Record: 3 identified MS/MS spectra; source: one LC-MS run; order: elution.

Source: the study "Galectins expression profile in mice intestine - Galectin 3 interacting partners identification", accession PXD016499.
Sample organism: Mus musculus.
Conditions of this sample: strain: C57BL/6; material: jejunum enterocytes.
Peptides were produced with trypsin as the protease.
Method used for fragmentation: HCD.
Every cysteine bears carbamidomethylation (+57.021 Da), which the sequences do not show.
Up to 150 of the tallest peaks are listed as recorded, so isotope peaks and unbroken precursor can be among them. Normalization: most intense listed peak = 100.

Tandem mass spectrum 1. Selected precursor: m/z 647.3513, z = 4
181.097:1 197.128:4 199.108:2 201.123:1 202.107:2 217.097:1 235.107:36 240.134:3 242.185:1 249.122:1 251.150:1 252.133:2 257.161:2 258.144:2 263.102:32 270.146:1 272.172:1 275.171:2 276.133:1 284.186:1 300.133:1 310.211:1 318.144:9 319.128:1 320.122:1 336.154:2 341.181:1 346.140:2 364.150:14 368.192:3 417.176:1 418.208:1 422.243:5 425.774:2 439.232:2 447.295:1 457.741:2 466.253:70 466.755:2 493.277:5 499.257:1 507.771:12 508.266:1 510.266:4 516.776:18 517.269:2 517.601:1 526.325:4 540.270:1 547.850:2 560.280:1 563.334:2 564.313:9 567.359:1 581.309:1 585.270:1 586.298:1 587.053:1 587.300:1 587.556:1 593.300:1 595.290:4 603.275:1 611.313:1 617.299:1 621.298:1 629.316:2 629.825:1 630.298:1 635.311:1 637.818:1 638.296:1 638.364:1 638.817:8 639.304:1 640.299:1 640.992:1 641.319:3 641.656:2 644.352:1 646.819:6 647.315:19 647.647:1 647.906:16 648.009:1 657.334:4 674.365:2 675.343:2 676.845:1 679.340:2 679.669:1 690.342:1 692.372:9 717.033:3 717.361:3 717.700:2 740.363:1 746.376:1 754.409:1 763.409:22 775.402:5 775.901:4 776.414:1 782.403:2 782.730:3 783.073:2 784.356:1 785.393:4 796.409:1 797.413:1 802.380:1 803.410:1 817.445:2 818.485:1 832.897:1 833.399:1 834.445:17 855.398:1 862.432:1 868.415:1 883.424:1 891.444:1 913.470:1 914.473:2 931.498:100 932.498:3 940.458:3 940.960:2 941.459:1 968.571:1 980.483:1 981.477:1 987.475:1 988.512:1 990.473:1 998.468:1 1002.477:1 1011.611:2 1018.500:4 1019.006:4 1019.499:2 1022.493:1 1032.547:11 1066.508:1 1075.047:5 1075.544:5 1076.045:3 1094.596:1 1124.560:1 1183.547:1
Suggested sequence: LKPVIGVNTDPERSEGHLCLPVR
Confidence in the match: 90%
Not ruled out: none found
Modified residues: only the fixed ones | Mass error: +0.5 ppm | Intensity explained: 11% | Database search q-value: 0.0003 | Observed mass: 2585.376 Da
Peak labels:
m/z 1075.544: y19++ iso1
m/z 775.402: y13++
m/z 1075.047: y19++
m/z 1018.500: y18++
m/z 1019.006: y18++ iso1
m/z 775.901: y13++ iso1
m/z 717.033: y19+++
m/z 717.361: y19+++ iso1
m/z 940.458: y16++
m/z 1076.045: y19++ iso2
m/z 782.403: y21+++
m/z 439.232: y7-NH3++
m/z 1019.499: y18++ iso2
m/z 517.269: y13+++
m/z 679.340: y18+++
m/z 940.960: y16++ iso1
m/z 717.700: y19+++ iso2
m/z 257.161: y2-NH3+
m/z 941.459: y16++ iso2
m/z 679.669: y18+++ iso1
m/z 587.053: y21++++
m/z 242.185: b2+
m/z 587.300: y21++++ iso1
m/z 883.424: y15++
m/z 644.352: y5+
m/z 587.556: y21++++ iso2
m/z 833.399: y14++ iso1
m/z 832.897: y14++
m/z 517.601: y13+++ iso1
m/z 1124.560: y20++
Another precursor seems to contribute: DFTPAAQAAFQK (2+, m/z 647.83): b2+ 263.102, y2+ 275.171, b3+ 364.150, y3+ 422.243, y4+ 493.277, y5+ 564.313, b6+ 603.275, y6+ 692.372, y7+ 763.409, y8+ 834.445, y9+ 931.498, y10+ 1032.547

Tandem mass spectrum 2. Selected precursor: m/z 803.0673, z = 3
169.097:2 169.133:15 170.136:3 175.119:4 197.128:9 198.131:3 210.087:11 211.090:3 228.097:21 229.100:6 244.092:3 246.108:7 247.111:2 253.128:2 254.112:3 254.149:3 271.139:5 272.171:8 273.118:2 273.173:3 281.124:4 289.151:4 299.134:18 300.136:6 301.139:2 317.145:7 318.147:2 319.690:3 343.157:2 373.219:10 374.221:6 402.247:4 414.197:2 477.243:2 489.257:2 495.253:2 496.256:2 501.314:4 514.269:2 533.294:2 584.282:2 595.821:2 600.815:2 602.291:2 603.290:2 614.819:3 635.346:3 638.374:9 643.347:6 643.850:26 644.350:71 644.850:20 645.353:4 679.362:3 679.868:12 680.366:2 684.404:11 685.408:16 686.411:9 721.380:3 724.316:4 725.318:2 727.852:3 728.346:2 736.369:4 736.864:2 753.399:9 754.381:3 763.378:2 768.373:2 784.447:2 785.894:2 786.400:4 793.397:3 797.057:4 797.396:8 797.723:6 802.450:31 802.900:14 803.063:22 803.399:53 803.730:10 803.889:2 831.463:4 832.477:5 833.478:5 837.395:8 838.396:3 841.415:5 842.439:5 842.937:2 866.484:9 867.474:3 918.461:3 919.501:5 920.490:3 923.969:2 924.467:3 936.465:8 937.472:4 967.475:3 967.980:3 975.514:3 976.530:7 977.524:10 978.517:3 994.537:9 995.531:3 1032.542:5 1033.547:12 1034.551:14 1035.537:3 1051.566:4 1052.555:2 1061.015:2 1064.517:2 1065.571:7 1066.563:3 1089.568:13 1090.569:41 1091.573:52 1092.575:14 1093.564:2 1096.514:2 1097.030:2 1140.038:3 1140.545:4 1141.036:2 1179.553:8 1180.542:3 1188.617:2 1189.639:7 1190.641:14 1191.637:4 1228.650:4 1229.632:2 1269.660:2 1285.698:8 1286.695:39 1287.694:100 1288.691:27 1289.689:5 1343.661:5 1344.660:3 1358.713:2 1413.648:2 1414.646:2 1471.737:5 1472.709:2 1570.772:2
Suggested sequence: KSEESYLVQDYAQLDHVQVR
Confidence in the match: 99%
Not ruled out: none found
Modified residues: none | Mass error: -0.6 ppm | Intensity explained: 26% | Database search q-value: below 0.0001 | Observed mass: 2406.180 Da
Peak labels:
m/z 803.399: p+++ iso1
m/z 803.063: p+++
m/z 803.730: p+++ iso2
m/z 977.524: y8-NH3+
m/z 753.399: y6+
m/z 866.484: y7+
m/z 638.374: y5+
m/z 994.537: y8+
m/z 936.465: b8+
m/z 1179.553: b10+
m/z 797.396: p-NH3+++
m/z 837.395: b7+
m/z 1065.571: y9+
m/z 976.530: y8-H2O+
m/z 797.723: p-NH3+++ iso1
m/z 1343.661: y11+
m/z 842.439: y14++
m/z 1471.737: y12+
m/z 501.314: y4+
m/z 1140.545: y19++ iso1
m/z 175.119: y1+
m/z 402.247: y3+
m/z 736.369: y12++
m/z 1228.650: y10+
m/z 724.316: b6+
m/z 937.472: b8+ iso1
m/z 786.400: y13++ iso1
m/z 281.124: b5++
m/z 797.057: p-H2O+++
m/z 1140.038: y19++
m/z 614.819: y10++
m/z 967.980: y16++ iso1
m/z 924.467: y15++ iso1
m/z 967.475: y16++
m/z 727.852: y12-NH3++
m/z 1344.660: y11+ iso1
m/z 918.461: b8-H2O+
m/z 319.690: y5++
m/z 838.396: b7+ iso1
m/z 489.257: y8-NH3++
m/z 736.864: y12++ iso1
m/z 785.894: y13++
m/z 1570.772: y13+
m/z 1096.514: y18++
m/z 923.969: y15++
m/z 533.294: y9++
m/z 1064.517: b9+
m/z 1414.646: b12+ iso1
m/z 725.318: b6+ iso1
m/z 1413.648: b12+
m/z 343.157: internal-VQD
m/z 842.937: y14++ iso1

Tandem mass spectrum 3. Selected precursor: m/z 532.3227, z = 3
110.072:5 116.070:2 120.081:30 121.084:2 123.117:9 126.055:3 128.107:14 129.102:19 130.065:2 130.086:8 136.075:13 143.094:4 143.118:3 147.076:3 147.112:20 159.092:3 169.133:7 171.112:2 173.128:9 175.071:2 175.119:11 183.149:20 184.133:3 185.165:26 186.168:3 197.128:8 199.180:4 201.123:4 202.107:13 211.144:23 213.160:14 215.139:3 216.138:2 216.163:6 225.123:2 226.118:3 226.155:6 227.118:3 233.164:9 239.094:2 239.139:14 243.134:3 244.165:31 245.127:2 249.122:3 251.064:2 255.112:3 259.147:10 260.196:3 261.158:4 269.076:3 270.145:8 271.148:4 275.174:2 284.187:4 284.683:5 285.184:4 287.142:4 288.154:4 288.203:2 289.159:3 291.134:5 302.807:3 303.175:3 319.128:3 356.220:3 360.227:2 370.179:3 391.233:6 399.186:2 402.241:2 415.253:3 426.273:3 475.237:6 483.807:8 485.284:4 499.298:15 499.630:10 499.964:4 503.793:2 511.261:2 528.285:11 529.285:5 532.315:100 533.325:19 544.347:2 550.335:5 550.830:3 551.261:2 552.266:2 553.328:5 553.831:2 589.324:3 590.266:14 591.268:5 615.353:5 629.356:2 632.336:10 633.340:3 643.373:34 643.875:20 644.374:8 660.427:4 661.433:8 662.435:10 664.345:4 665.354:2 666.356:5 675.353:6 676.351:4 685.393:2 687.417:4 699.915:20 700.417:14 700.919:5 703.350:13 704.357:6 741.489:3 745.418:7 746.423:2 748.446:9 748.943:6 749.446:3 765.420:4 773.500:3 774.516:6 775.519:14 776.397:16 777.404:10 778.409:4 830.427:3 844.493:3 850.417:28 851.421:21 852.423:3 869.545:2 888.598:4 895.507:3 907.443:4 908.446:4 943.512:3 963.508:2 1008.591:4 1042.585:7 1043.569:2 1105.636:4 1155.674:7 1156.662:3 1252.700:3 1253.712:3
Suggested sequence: VPLWVRPGSLVFPK
Confidence in the match: 99%
Not ruled out: none found
Modified residues: none | Mass error: +4.2 ppm | Intensity explained: 36% | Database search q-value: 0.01 | Observed mass: 1593.946 Da
Peak labels:
m/z 532.315: p+++
m/z 643.373: y11++
m/z 244.165: y2+
m/z 120.081: imm. F
m/z 643.875: y11++ iso1
m/z 699.915: y12++
m/z 147.112: y1+
m/z 129.102: y1-H2O+
m/z 499.298: y13+++
m/z 700.417: y12++ iso1
m/z 499.630: y13+++ iso1
m/z 748.446: y13++
m/z 130.086: y1-NH3+
m/z 644.374: y11++ iso2
m/z 197.128: b2+
m/z 169.133: a2+
m/z 391.233: y3+
m/z 748.943: y13++ iso1
m/z 226.155: y2-H2O+
m/z 550.335: y10++
m/z 700.919: y12++ iso2
m/z 553.328: b10++
m/z 499.964: y13+++ iso2
m/z 844.493: y8+
m/z 159.092: imm. W
m/z 749.446: internal-PLWVRP
m/z 121.084: imm. F iso1
m/z 553.831: b10++ iso1
Another precursor seems to contribute: VLFIDNWR (2+, m/z 531.79): y1+ 175.119, b2+ 213.160, b3+ 360.227, y3+ 475.237, y4+ 590.266, y5+ 703.350, y6+ 850.417, y7+ 963.508